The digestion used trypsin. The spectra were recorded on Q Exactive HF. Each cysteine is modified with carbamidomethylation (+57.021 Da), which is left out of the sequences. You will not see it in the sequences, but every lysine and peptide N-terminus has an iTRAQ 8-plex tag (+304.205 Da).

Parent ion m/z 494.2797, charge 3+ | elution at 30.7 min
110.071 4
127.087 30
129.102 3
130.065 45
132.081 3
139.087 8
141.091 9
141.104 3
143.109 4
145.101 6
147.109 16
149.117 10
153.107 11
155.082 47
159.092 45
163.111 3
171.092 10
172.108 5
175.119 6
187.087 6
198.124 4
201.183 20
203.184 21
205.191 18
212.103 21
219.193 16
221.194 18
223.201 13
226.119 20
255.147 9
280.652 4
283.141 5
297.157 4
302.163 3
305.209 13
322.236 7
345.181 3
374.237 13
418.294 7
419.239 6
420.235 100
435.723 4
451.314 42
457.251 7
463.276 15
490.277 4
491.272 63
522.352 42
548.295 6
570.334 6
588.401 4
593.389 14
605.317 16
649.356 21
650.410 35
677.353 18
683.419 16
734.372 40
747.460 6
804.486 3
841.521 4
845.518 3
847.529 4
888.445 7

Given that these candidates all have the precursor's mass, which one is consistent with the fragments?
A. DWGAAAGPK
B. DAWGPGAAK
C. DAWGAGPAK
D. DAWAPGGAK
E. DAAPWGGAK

Candidate B.

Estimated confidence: very high, 99%
Ion assignments: 451.314 -> y1 | 522.352 -> y2 | 593.389 -> y3 | 650.410 -> y4 | 747.460 -> y5 | 374.237 -> y5++ | 804.486 -> y6 | 420.235 -> b1 | 491.272 -> b2 | 677.353 -> b3 | 734.372 -> b4 | 888.445 -> b6 | 463.276 -> a2 | 649.356 -> a3 | 127.087 -> internal GP-CO | 155.082 -> internal GP | 212.103 -> internal GPG | 226.119 -> internal PGA | 159.092 -> immonium W | 305.209 -> whole tag